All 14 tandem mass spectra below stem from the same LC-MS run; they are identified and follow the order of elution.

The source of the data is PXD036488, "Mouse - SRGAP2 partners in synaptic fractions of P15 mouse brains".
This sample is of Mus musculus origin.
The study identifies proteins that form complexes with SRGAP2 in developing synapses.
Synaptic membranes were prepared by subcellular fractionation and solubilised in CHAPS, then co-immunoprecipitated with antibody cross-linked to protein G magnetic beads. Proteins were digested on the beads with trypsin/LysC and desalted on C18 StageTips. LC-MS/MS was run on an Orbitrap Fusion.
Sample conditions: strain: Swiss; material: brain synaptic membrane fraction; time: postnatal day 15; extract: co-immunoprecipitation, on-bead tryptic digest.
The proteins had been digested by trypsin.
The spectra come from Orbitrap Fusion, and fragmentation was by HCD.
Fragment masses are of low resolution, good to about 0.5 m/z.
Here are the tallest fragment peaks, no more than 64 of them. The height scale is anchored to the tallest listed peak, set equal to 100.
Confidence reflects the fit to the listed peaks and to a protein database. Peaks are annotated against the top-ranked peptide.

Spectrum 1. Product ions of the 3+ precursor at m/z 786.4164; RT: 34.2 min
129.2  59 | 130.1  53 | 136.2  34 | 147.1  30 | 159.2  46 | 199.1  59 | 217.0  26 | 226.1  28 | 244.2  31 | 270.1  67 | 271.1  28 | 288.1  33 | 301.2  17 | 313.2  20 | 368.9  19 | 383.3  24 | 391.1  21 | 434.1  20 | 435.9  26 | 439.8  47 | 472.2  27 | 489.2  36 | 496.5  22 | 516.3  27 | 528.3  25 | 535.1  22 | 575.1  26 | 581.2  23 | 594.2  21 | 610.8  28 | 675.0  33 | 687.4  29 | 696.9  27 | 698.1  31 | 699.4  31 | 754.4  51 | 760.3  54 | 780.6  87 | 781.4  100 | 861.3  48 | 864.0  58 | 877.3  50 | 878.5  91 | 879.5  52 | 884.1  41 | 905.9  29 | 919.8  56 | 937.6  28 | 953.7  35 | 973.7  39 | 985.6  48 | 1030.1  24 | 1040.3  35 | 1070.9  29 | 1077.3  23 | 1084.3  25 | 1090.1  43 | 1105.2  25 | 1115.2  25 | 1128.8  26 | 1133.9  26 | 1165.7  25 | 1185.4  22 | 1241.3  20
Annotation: [(147.1, "y1 +K"), (270.1, "y4^2 +VHR"), (781.4, "y6 +NQ"), (391.1, "y6^2"), (878.5, "y7 +P"), (496.5, "y8^2 +L"), (1115.2, "y19^2"), (244.2, "b2 +QD"), (472.2, "b4 +ID"), (226.1, "b2-H2O"), (780.6, "precursor-H2O^3"), (136.2, "Imm-Y")]
Interpretation: QDIDKQYVGFATLPNQVHRK
Conf.: very strong
Mods: none
Monoisotopic mass: 2356.2288 Da

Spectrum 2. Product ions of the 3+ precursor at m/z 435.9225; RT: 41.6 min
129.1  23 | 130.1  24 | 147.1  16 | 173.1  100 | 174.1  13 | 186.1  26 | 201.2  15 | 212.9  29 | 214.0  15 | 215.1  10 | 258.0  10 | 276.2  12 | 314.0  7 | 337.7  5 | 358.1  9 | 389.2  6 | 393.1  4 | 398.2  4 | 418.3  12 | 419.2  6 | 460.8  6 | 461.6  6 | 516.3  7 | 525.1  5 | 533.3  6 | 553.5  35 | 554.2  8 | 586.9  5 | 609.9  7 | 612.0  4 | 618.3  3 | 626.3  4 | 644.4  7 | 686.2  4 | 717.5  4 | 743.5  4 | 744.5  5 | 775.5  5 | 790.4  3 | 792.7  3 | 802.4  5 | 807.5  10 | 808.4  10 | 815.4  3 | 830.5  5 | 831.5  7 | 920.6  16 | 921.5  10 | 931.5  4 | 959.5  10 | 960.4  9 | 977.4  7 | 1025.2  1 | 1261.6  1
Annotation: [(147.1, "y1 +K"), (276.2, "y2 +E"), (389.2, "y3 +L"), (644.4, "y5 +RV"), (807.5, "y6 +Y"), (920.6, "y7 +I"), (460.8, "y7^2"), (553.5, "y9^2 +GQ"), (609.9, "y10^2 +L"), (201.2, "b2 +SL"), (129.1, "y1-H2O"), (130.1, "y1-NH3"), (173.1, "a2"), (258.0, "b3 or y2-H2O"), (921.5, "y7 isotope")]
Interpretation: SLGQIYRVLEK
Conf.: very strong
Mods: none
Monoisotopic mass: 1304.7452 Da

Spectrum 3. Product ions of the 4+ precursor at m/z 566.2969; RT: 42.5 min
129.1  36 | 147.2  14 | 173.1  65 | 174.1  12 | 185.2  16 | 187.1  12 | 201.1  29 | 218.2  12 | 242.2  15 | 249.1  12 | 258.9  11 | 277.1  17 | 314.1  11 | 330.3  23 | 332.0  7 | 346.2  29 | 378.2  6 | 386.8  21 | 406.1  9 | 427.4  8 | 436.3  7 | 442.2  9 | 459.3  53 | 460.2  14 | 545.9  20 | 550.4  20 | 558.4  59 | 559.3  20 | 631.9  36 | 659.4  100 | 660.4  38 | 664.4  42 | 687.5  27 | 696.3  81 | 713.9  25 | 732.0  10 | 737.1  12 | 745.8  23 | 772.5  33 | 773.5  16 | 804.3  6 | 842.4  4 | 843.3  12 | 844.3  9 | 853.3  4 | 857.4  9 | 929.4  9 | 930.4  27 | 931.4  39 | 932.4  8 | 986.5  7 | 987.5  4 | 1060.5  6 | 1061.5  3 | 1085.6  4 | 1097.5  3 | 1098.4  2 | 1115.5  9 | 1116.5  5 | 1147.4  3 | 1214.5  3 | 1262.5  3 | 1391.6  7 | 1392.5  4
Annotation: [(147.2, "y1 +K"), (218.2, "y2 +A"), (346.2, "y3 +K"), (459.3, "y4 +I"), (558.4, "y5 +V"), (659.4, "y6 +T"), (330.3, "y6^2"), (772.5, "y7 +L"), (386.8, "y7^2"), (436.3, "y8^2 +V"), (1115.5, "y10 +DE"), (929.4, "y16^2"), (277.1, "b2 +M[Oxidation]E"), (406.1, "b3 +E"), (804.3, "b6 +EIR"), (932.4, "b7 +Q"), (1060.5, "b8 +Q"), (1147.4, "b9 +S"), (1262.5, "b10 +D"), (631.9, "b10^2"), (1391.6, "b11 +E"), (696.3, "b11^2"), (745.8, "b12^2 +V"), (129.1, "y1-H2O"), (201.1, "y2-NH3"), (442.2, "y4-NH3"), (687.5, "b11-H2O^2"), (737.1, "b12-H2O^2"), (249.1, "a2"), (378.2, "a3"), (460.2, "y4 isotope"), (559.3, "y5 isotope"), (660.4, "y6 isotope"), (773.5, "y7 isotope"), (1061.5, "b8 isotope"), (1116.5, "y10 isotope"), (1392.5, "b11 isotope")]
Interpretation: M[Oxidation]EEEIRQQSDEVLTVIKAK
Conf.: very strong
Mods: oxidation on M1
Monoisotopic mass: 2261.1573 Da

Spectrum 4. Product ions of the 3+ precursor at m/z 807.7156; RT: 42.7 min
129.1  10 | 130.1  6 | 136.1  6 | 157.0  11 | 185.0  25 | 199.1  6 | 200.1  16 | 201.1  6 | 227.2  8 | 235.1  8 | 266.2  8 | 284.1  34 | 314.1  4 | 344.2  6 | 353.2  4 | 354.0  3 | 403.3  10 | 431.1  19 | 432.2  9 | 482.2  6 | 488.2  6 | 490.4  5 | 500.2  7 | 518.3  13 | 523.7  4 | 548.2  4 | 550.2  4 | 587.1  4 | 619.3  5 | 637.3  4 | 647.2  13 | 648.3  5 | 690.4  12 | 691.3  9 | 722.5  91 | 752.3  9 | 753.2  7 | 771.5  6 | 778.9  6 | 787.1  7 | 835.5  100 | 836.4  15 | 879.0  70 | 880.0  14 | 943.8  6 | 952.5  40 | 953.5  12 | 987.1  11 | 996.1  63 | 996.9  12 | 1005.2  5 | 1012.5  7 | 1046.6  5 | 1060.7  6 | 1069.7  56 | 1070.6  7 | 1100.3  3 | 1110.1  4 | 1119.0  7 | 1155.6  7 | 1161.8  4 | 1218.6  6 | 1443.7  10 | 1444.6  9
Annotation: [(432.2, "y4"), (690.4, "y8"), (1046.6, "y11 +EAR"), (523.7, "y11^2"), (1218.6, "y13 +GD"), (1443.7, "y16 +PGA"), (722.5, "y16^2"), (787.1, "y17^2 +E"), (835.5, "y18^2 +P"), (879.0, "y19^2 +S"), (996.1, "y21^2 +SF"), (1069.7, "y22^2 +F"), (1119.0, "y23^2 +V"), (185.0, "b2 +SP"), (284.1, "b3 +V"), (431.1, "b4 +F"), (518.3, "b5 +S"), (752.3, "b7 +FS"), (129.1, "y1-H2O"), (1110.1, "y23-H2O^2"), (266.2, "b3-H2O"), (500.2, "b5-H2O"), (647.2, "b6-H2O"), (157.0, "a2"), (403.3, "a4"), (648.3, "b6-H2O isotope"), (1444.6, "y16 isotope")]
Interpretation: SPVFSFSPEPGAGDEARGGGSPTSK
Conf.: very strong
Mods: none
Monoisotopic mass: 2420.1244 Da

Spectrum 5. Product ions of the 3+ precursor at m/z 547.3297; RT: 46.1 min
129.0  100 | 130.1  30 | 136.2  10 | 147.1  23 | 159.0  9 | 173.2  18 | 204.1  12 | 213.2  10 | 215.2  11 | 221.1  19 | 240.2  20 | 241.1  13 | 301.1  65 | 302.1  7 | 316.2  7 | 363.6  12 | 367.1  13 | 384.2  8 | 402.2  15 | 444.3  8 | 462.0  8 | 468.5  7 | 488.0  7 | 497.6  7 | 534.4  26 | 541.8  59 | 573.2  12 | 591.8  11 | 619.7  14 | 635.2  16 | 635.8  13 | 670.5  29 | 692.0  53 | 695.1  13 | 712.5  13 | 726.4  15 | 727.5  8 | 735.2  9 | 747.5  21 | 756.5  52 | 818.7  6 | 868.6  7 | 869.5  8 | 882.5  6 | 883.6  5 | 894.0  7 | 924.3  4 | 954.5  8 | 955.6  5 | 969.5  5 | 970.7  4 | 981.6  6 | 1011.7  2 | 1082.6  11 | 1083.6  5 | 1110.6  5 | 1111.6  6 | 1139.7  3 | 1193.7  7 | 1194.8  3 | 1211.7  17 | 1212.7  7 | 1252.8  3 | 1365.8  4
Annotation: [(147.1, "y1 +K"), (204.1, "y2 +G"), (301.1, "y3 +P"), (402.2, "y4 +T"), (954.5, "y9"), (534.4, "y10^2 +I"), (591.8, "y11^2 +D"), (635.2, "y12^2 +S"), (692.0, "y13^2 +L"), (756.5, "y14^2 +E"), (573.2, "b5"), (1139.7, "b10"), (619.7, "b11^2 +V"), (670.5, "b12^2 +T"), (129.0, "y1-H2O"), (384.2, "y4-H2O"), (1365.8, "y13-NH3"), (240.2, "b2-H2O"), (747.5, "b14^2 or y14-H2O^2"), (955.6, "y9 isotope")]
Interpretation: KELSDIALRIVTPGK
Conf.: very strong
Mods: none
Monoisotopic mass: 1638.9669 Da

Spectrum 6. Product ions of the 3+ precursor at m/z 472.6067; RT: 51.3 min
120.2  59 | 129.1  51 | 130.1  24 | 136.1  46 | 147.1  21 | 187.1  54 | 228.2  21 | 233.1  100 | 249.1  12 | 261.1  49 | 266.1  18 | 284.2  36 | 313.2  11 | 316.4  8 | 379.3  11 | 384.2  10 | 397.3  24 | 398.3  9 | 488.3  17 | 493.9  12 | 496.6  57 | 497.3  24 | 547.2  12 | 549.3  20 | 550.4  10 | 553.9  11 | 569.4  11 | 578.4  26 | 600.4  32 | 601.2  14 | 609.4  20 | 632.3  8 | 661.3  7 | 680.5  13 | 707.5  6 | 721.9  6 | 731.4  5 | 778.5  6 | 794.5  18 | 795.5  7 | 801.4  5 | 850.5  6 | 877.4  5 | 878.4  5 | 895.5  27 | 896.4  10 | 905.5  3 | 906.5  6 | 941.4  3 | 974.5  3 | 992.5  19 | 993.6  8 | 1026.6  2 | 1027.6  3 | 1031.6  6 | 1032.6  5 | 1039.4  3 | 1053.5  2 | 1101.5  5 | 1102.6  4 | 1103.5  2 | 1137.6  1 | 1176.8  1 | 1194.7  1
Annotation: [(147.1, "y1 +K"), (284.2, "y2 +H"), (397.3, "y3 +I"), (609.4, "y5 +LV"), (680.5, "y6 +A"), (794.5, "y7 +N"), (895.5, "y8 +T"), (992.5, "y9 +P"), (497.3, "y9^2"), (578.4, "y10^2 +Y"), (261.1, "b2 +FL"), (129.1, "y1-H2O"), (266.1, "y2-H2O"), (379.3, "y3-H2O"), (569.4, "y10-H2O^2"), (233.1, "a2"), (488.3, "y9-NH3^2 or y9-H2O^2"), (120.2, "Imm-F"), (136.1, "Imm-Y"), (795.5, "y7 isotope"), (896.4, "y8 isotope"), (993.6, "y9 isotope")]
Interpretation: FLYPTNALVIHK
Conf.: very strong
Mods: none
Monoisotopic mass: 1414.7973 Da

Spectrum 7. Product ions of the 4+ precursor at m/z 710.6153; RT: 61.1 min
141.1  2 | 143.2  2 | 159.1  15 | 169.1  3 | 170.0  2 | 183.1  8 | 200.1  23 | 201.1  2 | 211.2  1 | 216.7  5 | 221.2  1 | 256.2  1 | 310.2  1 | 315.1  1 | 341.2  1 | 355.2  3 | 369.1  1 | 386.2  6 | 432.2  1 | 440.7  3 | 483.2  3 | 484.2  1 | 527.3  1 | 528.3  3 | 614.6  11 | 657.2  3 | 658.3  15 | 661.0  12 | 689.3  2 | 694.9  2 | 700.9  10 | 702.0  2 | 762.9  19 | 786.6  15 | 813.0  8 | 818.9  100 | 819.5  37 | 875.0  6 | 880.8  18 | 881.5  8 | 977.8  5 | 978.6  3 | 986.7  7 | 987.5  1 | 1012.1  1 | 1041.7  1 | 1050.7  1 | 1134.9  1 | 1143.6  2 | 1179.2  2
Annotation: [(216.7, "y3^2 +RTR"), (440.7, "y7^2"), (986.7, "y18^2"), (658.3, "y18^3"), (700.9, "y19^3 +Q"), (762.9, "y20^3 +W"), (786.6, "y21^3 +A"), (818.9, "y22^3 +P"), (200.1, "b2 +AQ"), (386.2, "b3 +W"), (483.2, "b4 +P"), (977.8, "y18-H2O^2"), (183.1, "b2-NH3"), (880.8, "b16^2 or y23^3"), (159.1, "Imm-W"), (484.2, "b4 isotope")]
Interpretation: AQWPAWQPVNVRAAPSAEFSVDRTR
Conf.: strong
Mods: none
Monoisotopic mass: 2838.4314 Da

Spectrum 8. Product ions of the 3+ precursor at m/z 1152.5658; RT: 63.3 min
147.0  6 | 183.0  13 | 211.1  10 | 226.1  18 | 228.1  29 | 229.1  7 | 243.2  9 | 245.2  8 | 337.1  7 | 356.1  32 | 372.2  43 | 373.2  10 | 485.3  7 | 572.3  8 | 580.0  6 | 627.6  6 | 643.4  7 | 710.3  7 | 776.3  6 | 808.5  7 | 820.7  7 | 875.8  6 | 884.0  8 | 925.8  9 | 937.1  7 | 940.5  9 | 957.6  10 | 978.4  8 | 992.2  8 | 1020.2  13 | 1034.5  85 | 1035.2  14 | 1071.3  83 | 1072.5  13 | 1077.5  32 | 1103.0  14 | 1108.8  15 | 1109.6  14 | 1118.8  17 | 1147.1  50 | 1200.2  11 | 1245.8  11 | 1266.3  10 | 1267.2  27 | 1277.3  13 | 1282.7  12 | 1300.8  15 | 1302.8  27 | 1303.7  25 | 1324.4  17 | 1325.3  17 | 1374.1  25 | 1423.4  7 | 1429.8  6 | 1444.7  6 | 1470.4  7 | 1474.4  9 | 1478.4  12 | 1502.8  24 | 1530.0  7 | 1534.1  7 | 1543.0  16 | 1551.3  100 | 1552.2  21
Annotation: [(147.0, "y1 +K"), (372.2, "y3 +PQ"), (485.3, "y4 +L"), (243.2, "y4^2"), (572.3, "y5 +S"), (643.4, "y6 +A"), (957.6, "y9 +NVT"), (1302.8, "y12 +PFT"), (1324.4, "y24^2"), (1374.1, "y25^2 +V"), (1034.5, "y29^3"), (228.1, "b2 +LN"), (356.1, "b3 +Q"), (710.3, "b7"), (1020.2, "b19^2"), (1077.5, "b20^2 +D"), (1543.0, "b29^2"), (940.5, "y9-NH3"), (211.1, "b2-NH3"), (373.2, "y3 isotope"), (1303.7, "y12 isotope")]
Interpretation: LNQPGSIVDEGEHSFGRQSDPFTNVTASLPQK
Conf.: strong
Mods: none
Monoisotopic mass: 3454.6753 Da

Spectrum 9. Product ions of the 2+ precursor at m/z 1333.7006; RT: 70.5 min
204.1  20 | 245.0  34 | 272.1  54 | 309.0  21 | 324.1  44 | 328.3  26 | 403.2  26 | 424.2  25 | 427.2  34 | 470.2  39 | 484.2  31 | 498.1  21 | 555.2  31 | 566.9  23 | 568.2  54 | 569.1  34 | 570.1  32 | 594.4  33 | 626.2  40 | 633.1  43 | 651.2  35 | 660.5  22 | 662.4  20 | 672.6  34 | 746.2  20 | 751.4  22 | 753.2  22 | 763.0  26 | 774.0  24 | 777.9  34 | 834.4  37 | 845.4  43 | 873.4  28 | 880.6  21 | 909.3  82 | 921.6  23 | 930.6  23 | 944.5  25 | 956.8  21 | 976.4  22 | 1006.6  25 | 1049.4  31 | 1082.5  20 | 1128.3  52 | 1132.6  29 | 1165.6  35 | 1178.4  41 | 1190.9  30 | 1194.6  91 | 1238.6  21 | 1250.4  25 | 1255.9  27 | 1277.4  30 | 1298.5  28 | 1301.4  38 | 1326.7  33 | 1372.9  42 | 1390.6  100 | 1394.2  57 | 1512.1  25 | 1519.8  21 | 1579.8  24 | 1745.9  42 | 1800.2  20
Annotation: [(272.1, "y2 +PR"), (568.2, "y5 +PQA"), (909.3, "y8 +PPM[Oxidation]"), (1194.6, "y11 +PGM"), (1390.6, "y13 +PV"), (1745.9, "y17"), (873.4, "y17^2"), (1298.5, "y27^2"), (484.2, "b6"), (555.2, "b7 +A"), (626.2, "b8 +A"), (921.6, "b11 +PVV"), (1049.4, "b13 +GA"), (328.3, "a4")]
Interpretation: AVQGGAAAPVVGAVQPVPGMPPM[Oxidation]PQAPR
Conf.: strong
Mods: oxidation on M23
Monoisotopic mass: 2665.3832 Da

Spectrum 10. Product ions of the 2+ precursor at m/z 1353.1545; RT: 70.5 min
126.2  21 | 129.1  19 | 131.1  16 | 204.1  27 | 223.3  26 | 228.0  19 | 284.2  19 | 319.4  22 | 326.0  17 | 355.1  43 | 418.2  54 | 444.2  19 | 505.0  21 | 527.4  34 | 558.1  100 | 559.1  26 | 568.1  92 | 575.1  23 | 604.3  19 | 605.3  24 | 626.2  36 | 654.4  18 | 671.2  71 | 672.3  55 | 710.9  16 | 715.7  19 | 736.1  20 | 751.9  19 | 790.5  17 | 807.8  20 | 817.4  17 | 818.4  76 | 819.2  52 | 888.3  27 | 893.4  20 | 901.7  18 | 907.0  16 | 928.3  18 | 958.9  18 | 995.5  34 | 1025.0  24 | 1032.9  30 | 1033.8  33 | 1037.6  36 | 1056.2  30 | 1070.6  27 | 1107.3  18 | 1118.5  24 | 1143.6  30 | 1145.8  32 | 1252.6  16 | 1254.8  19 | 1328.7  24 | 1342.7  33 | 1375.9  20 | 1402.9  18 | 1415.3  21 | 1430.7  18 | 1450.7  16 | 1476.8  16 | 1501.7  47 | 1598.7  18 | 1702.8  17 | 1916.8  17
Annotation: [(204.1, "y2 +GK"), (418.2, "y4 +VD"), (604.3, "y6 +SV"), (817.4, "y8 +NV"), (888.3, "y9 +A"), (1143.6, "y12 +SPA"), (1430.7, "y15 +AES"), (558.1, "b5"), (671.2, "b6 +I"), (818.4, "b7 +F"), (129.1, "y1-H2O"), (1702.8, "y18-NH3"), (559.1, "b5 isotope"), (819.2, "b7 isotope")]
Interpretation: DASFHIFPATSTAESSPAANVSVVDGK
Conf.: strong
Mods: none
Monoisotopic mass: 2704.2980 Da

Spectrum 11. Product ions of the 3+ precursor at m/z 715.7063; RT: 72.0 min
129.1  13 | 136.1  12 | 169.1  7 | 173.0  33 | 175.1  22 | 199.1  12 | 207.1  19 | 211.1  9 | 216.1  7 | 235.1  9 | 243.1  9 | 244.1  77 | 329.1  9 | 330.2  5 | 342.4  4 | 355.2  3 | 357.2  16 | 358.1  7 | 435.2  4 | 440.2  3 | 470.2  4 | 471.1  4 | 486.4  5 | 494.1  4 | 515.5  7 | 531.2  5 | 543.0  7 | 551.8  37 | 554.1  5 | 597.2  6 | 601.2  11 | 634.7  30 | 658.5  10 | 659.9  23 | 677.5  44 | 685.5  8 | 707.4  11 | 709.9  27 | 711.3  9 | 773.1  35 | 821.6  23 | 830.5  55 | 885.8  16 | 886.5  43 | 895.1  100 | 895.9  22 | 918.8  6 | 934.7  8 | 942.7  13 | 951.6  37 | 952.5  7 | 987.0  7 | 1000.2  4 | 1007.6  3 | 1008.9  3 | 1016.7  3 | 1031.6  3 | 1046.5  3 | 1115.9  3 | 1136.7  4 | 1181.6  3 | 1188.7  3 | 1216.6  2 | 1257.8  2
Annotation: [(175.1, "y1 +R"), (551.8, "y8^2"), (659.9, "y10^2 +TD"), (773.1, "y12^2 +II"), (830.5, "y13^2 +D"), (895.1, "y14^2 +E"), (951.6, "y15^2 +I"), (634.7, "y15^3"), (987.0, "y16^2 +A"), (658.5, "y16^3"), (677.5, "y17^3 +G"), (173.0, "b2 +DG"), (244.1, "b3 +A"), (357.2, "b4 +I"), (601.2, "b6 +ED"), (707.4, "y11-H2O^2"), (821.6, "y13-H2O^2"), (942.7, "y15-H2O^2"), (216.1, "a3"), (329.1, "a4"), (709.9, "precursor-H2O^3"), (136.1, "Imm-Y")]
Interpretation: DGAIEDIITDLRNQPYRR
Conf.: very strong
Mods: none
Monoisotopic mass: 2144.0974 Da

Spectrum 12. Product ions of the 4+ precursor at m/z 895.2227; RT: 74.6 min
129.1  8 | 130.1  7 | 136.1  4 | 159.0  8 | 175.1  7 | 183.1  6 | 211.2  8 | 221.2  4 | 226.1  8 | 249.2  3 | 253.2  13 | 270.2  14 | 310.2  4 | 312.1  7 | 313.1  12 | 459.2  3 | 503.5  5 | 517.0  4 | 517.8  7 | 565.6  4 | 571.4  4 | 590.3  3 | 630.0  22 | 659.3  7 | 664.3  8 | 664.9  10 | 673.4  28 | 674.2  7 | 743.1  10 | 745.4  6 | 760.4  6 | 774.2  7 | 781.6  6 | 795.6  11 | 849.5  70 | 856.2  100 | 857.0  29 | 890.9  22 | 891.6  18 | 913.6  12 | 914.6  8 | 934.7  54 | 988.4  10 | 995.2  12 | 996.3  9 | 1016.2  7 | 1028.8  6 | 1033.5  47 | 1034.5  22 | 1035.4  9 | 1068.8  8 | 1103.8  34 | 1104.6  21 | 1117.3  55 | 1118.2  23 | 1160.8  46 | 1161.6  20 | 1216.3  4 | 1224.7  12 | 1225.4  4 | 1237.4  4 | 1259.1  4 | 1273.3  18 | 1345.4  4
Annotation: [(175.1, "y1 +R"), (743.1, "y14^2"), (856.2, "y16^2 +PE"), (913.6, "y17^2 +D"), (995.2, "y18^2 +Y"), (1068.8, "y19^2 +F"), (1117.3, "y20^2 +P"), (1160.8, "y21^2 +S"), (774.2, "y21^3"), (1224.7, "y22^2 +Q"), (1273.3, "y23^2 +P"), (849.5, "y23^3"), (1103.8, "y30^3"), (270.2, "b2 +IR"), (781.6, "b7"), (1033.5, "b9 +DH"), (630.0, "b11^2 +PQ"), (673.4, "b12^2 +S"), (795.6, "b14^2 +PF"), (934.7, "b16^2 +YD"), (253.2, "b2-NH3"), (890.9, "precursor-H2O^4"), (136.1, "Imm-Y"), (1034.5, "b9 isotope")]
Interpretation: IRPLTSLDHPQSPFYDPEGGSITQVARVVIER
Conf.: strong
Mods: none
Monoisotopic mass: 3576.8689 Da

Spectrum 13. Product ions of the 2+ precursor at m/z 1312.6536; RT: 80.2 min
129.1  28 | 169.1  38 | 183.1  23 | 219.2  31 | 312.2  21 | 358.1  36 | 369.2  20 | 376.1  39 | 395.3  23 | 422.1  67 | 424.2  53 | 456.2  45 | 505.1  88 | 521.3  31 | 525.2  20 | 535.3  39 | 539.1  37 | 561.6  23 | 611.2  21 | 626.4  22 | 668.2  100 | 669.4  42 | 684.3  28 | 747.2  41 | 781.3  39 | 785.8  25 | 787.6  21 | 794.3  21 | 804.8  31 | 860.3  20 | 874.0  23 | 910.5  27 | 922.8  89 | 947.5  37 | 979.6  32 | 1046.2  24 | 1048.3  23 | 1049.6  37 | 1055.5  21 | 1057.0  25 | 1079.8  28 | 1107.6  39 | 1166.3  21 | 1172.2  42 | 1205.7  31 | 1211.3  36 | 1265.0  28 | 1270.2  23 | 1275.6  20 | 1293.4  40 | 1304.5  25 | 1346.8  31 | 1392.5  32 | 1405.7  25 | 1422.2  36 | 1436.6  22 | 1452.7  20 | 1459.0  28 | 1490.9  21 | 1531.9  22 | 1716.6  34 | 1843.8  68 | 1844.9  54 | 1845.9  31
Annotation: [(424.2, "y3 +NYK"), (747.2, "y5 +HW"), (947.5, "y7 +SI"), (1048.3, "y8 +T"), (1275.6, "y10 +QV"), (874.0, "y14^2"), (1843.8, "y15 +P"), (922.8, "y15^2"), (376.1, "b3 +FVE"), (505.1, "b4 +E"), (668.2, "b5 +Y"), (781.3, "b6 +I"), (1107.6, "b9 +PTQ"), (129.1, "y1-H2O"), (358.1, "b3-H2O"), (219.2, "a2"), (860.3, "y6 or b7-H2O"), (1304.5, "precursor-NH3^2"), (669.4, "b5 isotope"), (1844.9, "y15 isotope")]
Interpretation: FVEEYIPTQEIQVTSIHWNYK
Conf.: very strong
Mods: none
Monoisotopic mass: 2623.2959 Da

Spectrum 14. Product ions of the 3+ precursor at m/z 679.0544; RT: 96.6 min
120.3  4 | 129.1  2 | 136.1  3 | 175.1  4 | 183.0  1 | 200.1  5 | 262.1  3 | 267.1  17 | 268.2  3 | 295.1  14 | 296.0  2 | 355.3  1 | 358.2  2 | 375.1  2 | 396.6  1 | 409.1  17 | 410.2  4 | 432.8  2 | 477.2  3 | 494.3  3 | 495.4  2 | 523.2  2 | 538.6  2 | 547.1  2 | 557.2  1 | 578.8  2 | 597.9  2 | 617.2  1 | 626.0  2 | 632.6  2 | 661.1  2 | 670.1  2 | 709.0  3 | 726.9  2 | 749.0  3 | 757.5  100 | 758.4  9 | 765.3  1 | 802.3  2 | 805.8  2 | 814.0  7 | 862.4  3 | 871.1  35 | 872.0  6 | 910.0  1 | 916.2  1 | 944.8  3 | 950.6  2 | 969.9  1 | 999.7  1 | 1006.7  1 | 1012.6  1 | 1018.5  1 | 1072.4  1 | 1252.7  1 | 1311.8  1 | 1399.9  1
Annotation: [(175.1, "y1 +R"), (578.8, "y9^2"), (709.0, "y11^2 +FL"), (757.5, "y12^2 +P"), (814.0, "y13^2 +I"), (871.1, "y14^2 +N"), (944.8, "y15^2 +F"), (295.1, "b2 +FF"), (409.1, "b3 +N"), (267.1, "a2"), (494.3, "a4"), (410.2, "b3 isotope")]
Interpretation: FFNIPFLQLQRETLLR
Conf.: strong
Mods: none
Monoisotopic mass: 2034.1415 Da